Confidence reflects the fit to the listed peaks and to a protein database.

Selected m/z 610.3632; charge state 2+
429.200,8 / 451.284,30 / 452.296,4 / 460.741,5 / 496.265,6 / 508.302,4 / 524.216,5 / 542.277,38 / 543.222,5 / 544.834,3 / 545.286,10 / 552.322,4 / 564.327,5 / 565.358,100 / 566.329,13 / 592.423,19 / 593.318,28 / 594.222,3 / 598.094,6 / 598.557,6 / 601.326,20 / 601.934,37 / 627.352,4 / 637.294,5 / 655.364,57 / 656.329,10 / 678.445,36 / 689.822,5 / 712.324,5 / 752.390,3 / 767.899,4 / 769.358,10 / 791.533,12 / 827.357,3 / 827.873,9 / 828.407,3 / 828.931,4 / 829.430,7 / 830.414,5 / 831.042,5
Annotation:
ion	m/z
y2 +NK[+304.2071]	565.358
y3 +I	678.445
y4 +L	791.533
b4	429.200
b5 +L	542.277
b6 +I	655.364
b7-NH3	752.390
Shortlist:
- DLAELINK[+304.2071] [45%]
Measured neutral mass: 1218.712 Da

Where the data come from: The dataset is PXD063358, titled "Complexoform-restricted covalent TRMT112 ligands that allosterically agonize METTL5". The specimen is from Homo sapiens. Experimental condition: strain: Ramos; material: cells; extract: streptavidin enrichment of probe-labelled proteins (protein-directed ABPP); method: TMT multiplex, MS3, Orbitrap; multiplexed conditions: DMSO or competitors FWG-1A, FWG-1B, FWG-2A, FWG-2B (50 µM, 3 h) followed by alkyne probes FWG-3A, FWG-3B, FWG-4A, FWG-4B (10 µM, 1 h); fraction: 06. Cleavage enzyme: trypsin. Ions fragmented via CID.